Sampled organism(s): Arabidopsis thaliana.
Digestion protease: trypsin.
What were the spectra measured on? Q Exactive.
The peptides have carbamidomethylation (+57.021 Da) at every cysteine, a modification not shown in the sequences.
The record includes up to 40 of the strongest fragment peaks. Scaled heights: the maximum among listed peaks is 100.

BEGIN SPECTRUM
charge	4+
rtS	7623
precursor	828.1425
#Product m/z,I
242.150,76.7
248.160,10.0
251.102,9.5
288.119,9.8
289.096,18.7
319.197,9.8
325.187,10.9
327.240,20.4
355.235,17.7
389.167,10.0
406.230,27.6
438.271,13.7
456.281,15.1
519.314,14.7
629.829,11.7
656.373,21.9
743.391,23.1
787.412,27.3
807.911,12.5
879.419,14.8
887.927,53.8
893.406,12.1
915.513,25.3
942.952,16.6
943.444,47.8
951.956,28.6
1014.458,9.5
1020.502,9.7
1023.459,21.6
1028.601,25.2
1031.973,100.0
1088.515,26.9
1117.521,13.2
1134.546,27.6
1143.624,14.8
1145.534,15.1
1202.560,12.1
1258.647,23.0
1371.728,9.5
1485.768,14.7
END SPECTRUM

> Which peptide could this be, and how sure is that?
AGLLTTADYNNLCQCENLDDIKMHLSATK, firm

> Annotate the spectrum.
242.150 (b3); 248.160 (y2); 288.119 (internal-TAD); 289.096 (internal-CQ); 319.197 (y3); 327.240 (a4); 355.235 (b4); 389.167 (internal-TTAD); 406.230 (y4); 438.271 (b5-H2O); 456.281 (b5); 519.314 (y5); 629.829 (y11^2+); 656.373 (y6); 743.391 (b8); 787.412 (y7); 807.911 (y14^2+); 879.419 (y15-NH3^2+); 887.927 (y15^2+); 915.513 (y8); 942.952 (y16-H2O^2+); 943.444 (y16-NH3^2+); 951.956 (y16^2+); 1020.502 (b10); 1028.601 (y9); 1031.973 (y17^2+); 1088.515 (y18^2+); 1117.521 (b11-NH3); 1134.546 (b11); 1143.624 (y10); 1145.534 (y19^2+); 1202.560 (y20^2+); 1258.647 (y11); 1371.728 (y12); 1485.768 (y13)